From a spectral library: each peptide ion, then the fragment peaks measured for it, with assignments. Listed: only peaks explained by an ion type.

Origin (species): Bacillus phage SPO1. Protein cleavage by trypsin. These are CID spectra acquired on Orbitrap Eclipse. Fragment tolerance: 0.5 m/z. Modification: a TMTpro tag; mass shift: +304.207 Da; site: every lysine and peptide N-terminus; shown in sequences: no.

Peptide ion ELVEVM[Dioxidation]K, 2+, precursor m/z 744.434
• 434.16 43.64 (b1 or y1-NH3)
• 451.29 30.39 (y1)
• 519.05 18.78 (a2)
• 547.14 61.91 (b2)
• 614.00 48.87 (y2)
• 645.96 100.00 (b3)
• 713.25 85.82 (y3)
• 735.26 54.35 (parent-H2O++)
• 775.19 47.28 (b4)
• 776.18 13.25 (b4 M+1)
• 842.09 76.31 (y4)
• 874.16 38.95 (b5)
• 941.07 84.19 (y5)
• 1054.32 54.94 (y6)
Match confidence: 90%